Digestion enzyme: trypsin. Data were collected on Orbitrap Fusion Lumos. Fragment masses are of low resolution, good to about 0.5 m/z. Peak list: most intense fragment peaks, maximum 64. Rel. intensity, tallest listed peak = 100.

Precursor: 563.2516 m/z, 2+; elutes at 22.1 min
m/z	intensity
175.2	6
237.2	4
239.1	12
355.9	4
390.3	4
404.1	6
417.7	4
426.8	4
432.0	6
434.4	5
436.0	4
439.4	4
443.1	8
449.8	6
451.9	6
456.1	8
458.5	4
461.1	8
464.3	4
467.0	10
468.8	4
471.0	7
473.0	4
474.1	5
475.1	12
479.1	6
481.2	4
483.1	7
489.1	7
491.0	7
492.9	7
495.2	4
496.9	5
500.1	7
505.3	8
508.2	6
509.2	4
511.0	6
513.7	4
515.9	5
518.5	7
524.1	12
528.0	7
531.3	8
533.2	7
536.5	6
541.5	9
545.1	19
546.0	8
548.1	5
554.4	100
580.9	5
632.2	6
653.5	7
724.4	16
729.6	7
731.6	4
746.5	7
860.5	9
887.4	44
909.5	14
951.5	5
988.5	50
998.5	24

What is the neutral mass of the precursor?
Neutral mass = 2 × (m/z − 1.00728) = 1124.489 Da.

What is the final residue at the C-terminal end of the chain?
R (arginine).

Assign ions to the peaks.
ion	m/z
y1	175.2
y6	724.4
y7	887.4
y8	988.5
b2	239.1
b8	951.5
precursor-H2O(2+)	554.4

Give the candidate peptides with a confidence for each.
HTYAEYADR - firm

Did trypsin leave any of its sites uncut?
Missed cleavages: none.

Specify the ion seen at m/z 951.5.
That's b8 at m/z 951.5, in other words the first 8 residues (HTYAEYAD), charge 1+.

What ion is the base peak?
The peak at m/z 554.4 belongs to precursor-H2O(2+), i.e. the whole peptide after loss of water.